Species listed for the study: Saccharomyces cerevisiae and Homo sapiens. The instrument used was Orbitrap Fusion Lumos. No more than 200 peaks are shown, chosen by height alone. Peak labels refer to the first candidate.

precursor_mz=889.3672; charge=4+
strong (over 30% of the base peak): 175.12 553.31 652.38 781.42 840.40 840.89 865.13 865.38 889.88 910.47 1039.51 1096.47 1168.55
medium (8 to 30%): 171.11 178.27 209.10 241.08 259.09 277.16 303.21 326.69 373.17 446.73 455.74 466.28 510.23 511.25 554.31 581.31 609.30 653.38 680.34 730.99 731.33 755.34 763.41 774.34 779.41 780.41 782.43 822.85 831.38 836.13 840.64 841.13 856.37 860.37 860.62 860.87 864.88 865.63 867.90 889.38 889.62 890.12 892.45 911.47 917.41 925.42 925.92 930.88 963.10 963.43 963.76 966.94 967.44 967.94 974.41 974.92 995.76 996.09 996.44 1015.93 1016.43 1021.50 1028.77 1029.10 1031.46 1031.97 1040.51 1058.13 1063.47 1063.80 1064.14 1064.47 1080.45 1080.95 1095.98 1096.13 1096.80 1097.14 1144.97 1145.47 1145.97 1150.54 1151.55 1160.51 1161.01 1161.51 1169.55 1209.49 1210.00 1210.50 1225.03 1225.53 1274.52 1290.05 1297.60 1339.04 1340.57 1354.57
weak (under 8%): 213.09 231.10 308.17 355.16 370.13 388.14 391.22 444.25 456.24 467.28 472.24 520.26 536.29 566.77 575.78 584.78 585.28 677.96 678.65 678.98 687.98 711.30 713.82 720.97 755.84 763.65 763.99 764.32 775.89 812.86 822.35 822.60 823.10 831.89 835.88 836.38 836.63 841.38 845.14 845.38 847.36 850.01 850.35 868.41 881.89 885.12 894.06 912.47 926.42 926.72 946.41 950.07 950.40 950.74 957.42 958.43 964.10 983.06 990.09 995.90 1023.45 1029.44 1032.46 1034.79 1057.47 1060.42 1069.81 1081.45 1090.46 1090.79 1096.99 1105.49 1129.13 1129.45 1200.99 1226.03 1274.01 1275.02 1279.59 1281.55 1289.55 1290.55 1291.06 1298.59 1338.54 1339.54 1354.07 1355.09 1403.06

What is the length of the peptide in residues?
It contains 29 residues.

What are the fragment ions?
- 171.11: b2
- 175.12: y1
- 209.10: internal HA
- 231.10: internal EE-CO
- 241.08: internal EE-H2O
- 259.09: internal EE
- 277.16: y4^2
- 303.21: y2
- 308.17: internal VHA
- 326.69: y5^2
- 355.16: b4-H2O
- 370.13: internal EEE-H2O
- 373.17: b4
- 388.14: internal EEE
- 391.22: y6^2
- 444.25: a5
- 446.73: y7-H2O^2
- 455.74: y7^2
- 456.24: y7^2 13C
- 466.28: y3
- 467.28: y3 13C
- 472.24: b5
- 511.25: y8-H2O^2
- 520.26: y8^2
- 536.29: y4-NH3
- 553.31: y4
- 554.31: y4 13C
- 575.78: y9-H2O^2
- 581.31: a6
- 584.78: y9^2
- 585.28: y9^2 13C
- 609.30: b6
- 652.38: y5
- 653.38: y5 13C
- 680.34: b7
- 713.82: y11^2
- 755.34: y12-H3PO4^2
- 755.84: y12-H3PO4^2 13C
- 763.41: y6-H2O
- 775.89: b14^2
- 779.41: b8
- 780.41: b8 13C
- 781.42: y6
- 782.43: y6 13C
- 812.86: y13-H3PO4^2
- 864.88: parent-H3PO4^4
- 865.13: parent-H3PO4^4 13C
- 865.38: parent-H3PO4^4 13C2
- 865.63: parent-H3PO4^4 13C3
- 867.90: b16-H3PO4^2
- 868.41: b16-H3PO4^2 13C
- 885.12: parent-NH3^4
- 889.38: parent^4
- 889.62: parent^4 13C
- 889.88: parent^4 13C2
- 890.12: parent^4 13C3
- 892.45: y7-H2O
- 910.47: y7
- 911.47: y7 13C
- 912.47: y7 13C2
- 925.42: b17-H3PO4^2
- 925.92: b17-H3PO4^2 13C
- 926.42: b17-H3PO4^2 13C2
- 974.41: b17^2
- 974.92: b17^2 13C
- 1015.93: b18-H3PO4^2
- 1016.43: b18-H3PO4^2 13C
- 1021.50: y8-H2O
- 1039.51: y8
- 1040.51: y8 13C
- 1080.45: b19-H3PO4^2
- 1080.95: b19-H3PO4^2 13C
- 1081.45: b19-H3PO4^2 13C2
- 1144.97: b20-H3PO4^2
- 1145.47: b20-H3PO4^2 13C
- 1145.97: b20-H3PO4^2 13C2
- 1150.54: y9-H2O
- 1151.55: y9-H2O 13C
- 1168.55: y9
- 1169.55: y9 13C
- 1209.49: b21-H3PO4^2
- 1210.00: b21-H3PO4^2 13C
- 1210.50: b21-H3PO4^2 13C2
- 1274.01: b22-H3PO4^2
- 1274.52: b22-H3PO4^2 13C
- 1275.02: b22-H3PO4^2 13C2
- 1279.59: y10-H2O
- 1297.60: y10
- 1298.59: y10 13C
- 1338.54: b23-H3PO4^2
- 1339.04: b23-H3PO4^2 13C
- 1339.54: b23-H3PO4^2 13C2
- 1403.06: b24-H3PO4^2

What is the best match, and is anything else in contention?
AVSDVHAVKEDRENS[+79.9663]DDT[+79.9663]EEEEEEVSYKR
Estimated confidence: 0.99
Runners-up: none

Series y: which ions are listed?
y1, y2, y3, y4, y5, y6, y7, y8, y9, y10 and y11.